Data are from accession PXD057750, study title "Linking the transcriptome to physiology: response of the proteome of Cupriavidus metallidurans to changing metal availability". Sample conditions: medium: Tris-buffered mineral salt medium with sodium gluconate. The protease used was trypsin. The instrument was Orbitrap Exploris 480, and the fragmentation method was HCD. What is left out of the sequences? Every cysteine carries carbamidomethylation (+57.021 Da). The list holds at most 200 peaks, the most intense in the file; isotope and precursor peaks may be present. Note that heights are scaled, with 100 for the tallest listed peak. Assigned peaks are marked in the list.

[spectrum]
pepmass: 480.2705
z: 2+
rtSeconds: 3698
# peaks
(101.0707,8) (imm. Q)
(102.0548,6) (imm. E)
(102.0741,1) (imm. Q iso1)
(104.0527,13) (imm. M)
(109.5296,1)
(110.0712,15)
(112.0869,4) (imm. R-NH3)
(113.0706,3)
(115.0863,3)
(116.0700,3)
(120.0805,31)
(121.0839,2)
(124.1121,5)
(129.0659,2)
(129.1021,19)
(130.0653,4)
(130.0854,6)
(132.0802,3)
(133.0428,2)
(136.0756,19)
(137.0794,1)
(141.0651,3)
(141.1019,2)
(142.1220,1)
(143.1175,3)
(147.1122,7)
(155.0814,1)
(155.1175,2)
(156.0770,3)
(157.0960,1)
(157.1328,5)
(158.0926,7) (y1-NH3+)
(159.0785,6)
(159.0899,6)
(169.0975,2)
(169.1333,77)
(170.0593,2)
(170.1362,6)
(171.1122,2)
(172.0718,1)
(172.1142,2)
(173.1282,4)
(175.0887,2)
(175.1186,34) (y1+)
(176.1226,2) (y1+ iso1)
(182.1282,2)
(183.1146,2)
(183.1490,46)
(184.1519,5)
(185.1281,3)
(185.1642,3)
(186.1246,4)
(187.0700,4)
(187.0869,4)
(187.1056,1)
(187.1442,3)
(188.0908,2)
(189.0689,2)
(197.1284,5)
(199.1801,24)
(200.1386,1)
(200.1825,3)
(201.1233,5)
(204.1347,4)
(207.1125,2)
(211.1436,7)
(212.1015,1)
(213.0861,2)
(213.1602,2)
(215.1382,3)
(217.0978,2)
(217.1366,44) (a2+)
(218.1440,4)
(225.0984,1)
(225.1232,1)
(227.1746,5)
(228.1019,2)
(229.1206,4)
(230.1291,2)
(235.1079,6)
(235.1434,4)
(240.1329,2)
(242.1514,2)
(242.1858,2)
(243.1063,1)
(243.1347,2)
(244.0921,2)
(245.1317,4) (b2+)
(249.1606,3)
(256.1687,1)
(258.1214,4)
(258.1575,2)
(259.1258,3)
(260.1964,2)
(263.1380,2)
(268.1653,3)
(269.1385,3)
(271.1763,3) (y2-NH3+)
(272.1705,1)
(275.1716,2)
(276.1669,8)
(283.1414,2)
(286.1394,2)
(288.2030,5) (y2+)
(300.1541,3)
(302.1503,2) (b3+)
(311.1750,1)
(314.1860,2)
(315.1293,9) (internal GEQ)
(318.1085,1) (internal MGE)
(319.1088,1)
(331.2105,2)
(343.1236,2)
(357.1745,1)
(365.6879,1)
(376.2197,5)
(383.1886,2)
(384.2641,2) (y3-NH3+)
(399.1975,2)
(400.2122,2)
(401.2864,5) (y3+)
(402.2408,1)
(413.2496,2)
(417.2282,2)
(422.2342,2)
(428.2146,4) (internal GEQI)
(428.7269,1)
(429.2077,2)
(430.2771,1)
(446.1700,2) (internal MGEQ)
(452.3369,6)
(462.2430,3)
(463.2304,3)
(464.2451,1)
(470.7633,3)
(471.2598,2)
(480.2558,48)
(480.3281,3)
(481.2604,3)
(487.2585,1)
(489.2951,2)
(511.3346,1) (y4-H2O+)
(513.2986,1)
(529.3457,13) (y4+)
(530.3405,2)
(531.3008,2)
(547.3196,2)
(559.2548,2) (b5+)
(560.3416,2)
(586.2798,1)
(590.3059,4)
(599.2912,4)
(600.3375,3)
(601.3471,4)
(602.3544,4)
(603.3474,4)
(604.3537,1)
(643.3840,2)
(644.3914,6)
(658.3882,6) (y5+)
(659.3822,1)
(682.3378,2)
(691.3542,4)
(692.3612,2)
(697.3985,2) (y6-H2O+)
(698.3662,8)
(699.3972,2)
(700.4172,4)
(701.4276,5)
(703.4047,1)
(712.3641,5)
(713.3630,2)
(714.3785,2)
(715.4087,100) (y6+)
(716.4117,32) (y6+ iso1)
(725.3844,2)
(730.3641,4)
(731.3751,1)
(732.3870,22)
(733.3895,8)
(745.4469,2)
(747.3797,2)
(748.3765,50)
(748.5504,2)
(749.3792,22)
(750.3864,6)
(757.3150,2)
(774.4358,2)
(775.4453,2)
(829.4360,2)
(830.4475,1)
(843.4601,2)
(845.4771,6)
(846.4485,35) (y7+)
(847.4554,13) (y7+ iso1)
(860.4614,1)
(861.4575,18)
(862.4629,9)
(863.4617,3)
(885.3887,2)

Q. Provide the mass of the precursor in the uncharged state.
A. Result 958.526 Da; calc: (m/z − 1.00728) × 2.

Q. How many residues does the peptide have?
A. It contains 8 residues.

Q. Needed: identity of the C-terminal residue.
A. R, that is, arginine.

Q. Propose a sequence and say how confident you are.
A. {"LMGEQILR": "99%"}

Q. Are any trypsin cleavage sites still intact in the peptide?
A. Count: 0.

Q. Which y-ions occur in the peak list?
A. y1, y2, y3, y4, y5, y6 and y7.

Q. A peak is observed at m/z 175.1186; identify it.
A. The ion y1+ gives the peak at m/z 175.1186; it corresponds to the last residue (R), charge 1+.

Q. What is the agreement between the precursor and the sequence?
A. Calculation gives m/z 480.2708, hence an error of -0.6 ppm.